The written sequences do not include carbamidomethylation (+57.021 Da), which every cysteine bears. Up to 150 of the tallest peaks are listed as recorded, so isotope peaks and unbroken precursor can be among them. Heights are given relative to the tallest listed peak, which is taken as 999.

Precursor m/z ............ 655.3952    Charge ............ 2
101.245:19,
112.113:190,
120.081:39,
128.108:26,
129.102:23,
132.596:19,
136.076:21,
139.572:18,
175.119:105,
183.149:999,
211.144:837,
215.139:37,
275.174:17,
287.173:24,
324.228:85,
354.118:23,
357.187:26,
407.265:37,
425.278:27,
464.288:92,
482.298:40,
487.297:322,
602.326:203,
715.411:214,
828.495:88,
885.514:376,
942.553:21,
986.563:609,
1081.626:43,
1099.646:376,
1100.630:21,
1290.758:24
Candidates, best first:
1. [Delta:H(2)C(2)]-ALLTGLLDLQAR: 75%
2. something else: 25%
What each peak is: 175.119 = y1, 183.149 = a2, 211.144 = b2, 215.139 = int LT, 324.228 = b3, 357.187 = y3-NH3, 407.265 = b4-H2O, 425.278 = b4, 464.288 = b5-H2O, 482.298 = b5, 487.297 = y4, 602.326 = y5, 715.411 = y6, 828.495 = y7, 885.514 = y8, 986.563 = y9, 1099.646 = y10

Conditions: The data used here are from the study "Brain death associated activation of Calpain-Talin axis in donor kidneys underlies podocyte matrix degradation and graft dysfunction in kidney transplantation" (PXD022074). Taxon: Homo sapiens. The study asks whether proteolytic degradation of podocyte cytoskeletal proteins in kidneys donated after brain death relates to post-transplant graft dysfunction. Pooled donor kidney biopsies from suboptimal and good outcome groups were separated by SDS-PAGE, and gel lanes were cut into slices for protein topography and migration analysis (PROTOMAP). Each pool was run in two aliquot lanes. Conditions of this sample: run type: fraction series; material: kidney cortex biopsy, pooled; fraction: gel slice 13. The digesting enzyme was trypsin. These spectra were measured on Q Exactive HF.